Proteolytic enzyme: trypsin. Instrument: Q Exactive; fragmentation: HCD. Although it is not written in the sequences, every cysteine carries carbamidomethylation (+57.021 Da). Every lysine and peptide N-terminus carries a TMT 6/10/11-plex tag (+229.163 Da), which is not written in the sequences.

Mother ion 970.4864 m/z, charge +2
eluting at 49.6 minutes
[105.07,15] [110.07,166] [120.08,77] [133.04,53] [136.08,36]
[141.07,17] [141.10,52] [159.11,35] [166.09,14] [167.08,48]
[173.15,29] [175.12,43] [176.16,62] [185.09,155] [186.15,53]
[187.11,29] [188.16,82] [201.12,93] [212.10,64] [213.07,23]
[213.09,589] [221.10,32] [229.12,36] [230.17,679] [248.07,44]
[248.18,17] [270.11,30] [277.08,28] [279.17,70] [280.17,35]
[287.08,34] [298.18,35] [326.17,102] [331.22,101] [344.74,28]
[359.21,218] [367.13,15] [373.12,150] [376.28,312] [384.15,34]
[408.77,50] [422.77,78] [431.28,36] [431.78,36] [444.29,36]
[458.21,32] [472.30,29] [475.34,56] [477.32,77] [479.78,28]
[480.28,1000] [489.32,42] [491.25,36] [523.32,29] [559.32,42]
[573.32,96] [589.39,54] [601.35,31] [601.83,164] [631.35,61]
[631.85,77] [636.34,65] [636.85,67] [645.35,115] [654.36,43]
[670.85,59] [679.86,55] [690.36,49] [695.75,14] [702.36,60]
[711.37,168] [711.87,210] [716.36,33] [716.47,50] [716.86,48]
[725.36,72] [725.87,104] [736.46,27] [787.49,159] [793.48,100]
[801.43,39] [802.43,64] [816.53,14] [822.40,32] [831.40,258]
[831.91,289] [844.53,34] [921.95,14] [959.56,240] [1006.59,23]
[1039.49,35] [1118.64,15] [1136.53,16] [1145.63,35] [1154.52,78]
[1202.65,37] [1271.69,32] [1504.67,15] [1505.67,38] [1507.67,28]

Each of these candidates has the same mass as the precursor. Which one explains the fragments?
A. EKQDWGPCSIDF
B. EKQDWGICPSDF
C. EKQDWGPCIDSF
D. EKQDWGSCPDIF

D fits best. Totals of matched b and y ions: 8 for A, 8 for B, 8 for C and 13 for D.

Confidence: 0.99
Peak annotations: 120.08 [imm(F)], 133.04 [imm(C(cam))], 166.09 [y1], 230.17 [cleaved tag], 279.17 [y2], 326.17 [int. PDI], 331.22 [a1], 359.21 [b1], 373.12 [int. CPD], 491.25 [y4], 601.35 [int. KQD], 601.83 [b6^2+], 636.34 [b7-18^2+], 636.85 [b7-18^2+ isotope], 645.35 [b7^2+], 716.36 [b8-18^2+], 716.47 [b2], 716.86 [b8-18^2+ isotope], 725.36 [b8^2+], 725.87 [b8^2+ isotope], 816.53 [a3], 822.40 [b10-18^2+], 831.40 [b10^2+], 831.91 [b10^2+ isotope], 844.53 [b3], 959.56 [b4], 1145.63 [b5], 1202.65 [b6], 1271.69 [b7-18]